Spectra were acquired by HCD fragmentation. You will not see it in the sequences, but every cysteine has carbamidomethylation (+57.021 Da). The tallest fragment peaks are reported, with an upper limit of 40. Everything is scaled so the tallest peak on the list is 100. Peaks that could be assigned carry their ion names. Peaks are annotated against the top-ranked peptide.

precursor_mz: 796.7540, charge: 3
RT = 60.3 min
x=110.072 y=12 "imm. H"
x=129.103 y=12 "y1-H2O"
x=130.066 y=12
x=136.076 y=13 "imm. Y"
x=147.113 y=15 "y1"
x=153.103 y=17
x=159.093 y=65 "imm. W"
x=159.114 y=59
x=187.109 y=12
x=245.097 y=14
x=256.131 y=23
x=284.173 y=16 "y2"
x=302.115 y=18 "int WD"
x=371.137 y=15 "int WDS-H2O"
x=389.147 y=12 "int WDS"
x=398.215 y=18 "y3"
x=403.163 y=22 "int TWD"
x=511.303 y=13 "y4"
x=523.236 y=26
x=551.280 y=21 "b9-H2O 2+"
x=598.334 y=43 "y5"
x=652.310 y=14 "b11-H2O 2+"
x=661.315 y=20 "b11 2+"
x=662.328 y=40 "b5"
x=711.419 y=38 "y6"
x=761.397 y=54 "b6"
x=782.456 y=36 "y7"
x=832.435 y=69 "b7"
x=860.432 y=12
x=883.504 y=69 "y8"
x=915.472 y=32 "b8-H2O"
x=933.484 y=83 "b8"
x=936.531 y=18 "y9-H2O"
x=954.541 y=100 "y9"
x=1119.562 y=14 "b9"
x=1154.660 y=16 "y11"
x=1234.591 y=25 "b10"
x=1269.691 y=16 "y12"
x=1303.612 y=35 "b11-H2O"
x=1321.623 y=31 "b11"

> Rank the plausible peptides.
RVNYEVATWDSIATALSLNHK
Reliability: confident, 99%

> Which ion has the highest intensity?
The annotation at m/z 954.541 is y9, which stands for the last 9 residues (ATALSLNHK), charge 1+.